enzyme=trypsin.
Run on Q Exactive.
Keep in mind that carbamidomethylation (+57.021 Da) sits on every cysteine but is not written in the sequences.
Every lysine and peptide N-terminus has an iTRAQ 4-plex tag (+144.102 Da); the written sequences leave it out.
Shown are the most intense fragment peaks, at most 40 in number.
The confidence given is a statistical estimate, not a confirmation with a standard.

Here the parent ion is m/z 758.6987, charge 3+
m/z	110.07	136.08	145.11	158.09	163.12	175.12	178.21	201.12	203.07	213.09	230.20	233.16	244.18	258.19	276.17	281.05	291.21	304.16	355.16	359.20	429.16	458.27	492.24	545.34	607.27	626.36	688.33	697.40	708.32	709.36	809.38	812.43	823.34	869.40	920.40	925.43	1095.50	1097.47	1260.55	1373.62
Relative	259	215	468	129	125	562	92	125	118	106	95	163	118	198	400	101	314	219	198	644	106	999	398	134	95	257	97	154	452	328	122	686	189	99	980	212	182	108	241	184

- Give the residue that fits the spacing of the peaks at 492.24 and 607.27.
  They sit 115.03 apart, and that matches aspartate (D) (residue mass 115.03).

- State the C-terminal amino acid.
  The residue is arginine (R).

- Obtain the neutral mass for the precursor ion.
  The neutral mass is 2273.074 Da, from (m/z − 1.00728) × 3.

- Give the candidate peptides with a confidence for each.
  - VDVPAADLSDQVPDTDSETR (confident)

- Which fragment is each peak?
  145.11 (intact tag) | 158.09 (y1-17) | 175.12 (y1) | 201.12 (internal LS) | 203.07 (internal SD) | 213.09 (internal PD) | 244.18 (b1) | 276.17 (y2) | 355.16 (internal PAAD) | 359.20 (b2) | 429.16 (internal PDTD) | 458.27 (b3) | 492.24 (y4) | 607.27 (y5) | 626.36 (b5) | 697.40 (b6) | 708.32 (y6) | 812.43 (b7) | 823.34 (y7) | 920.40 (y8)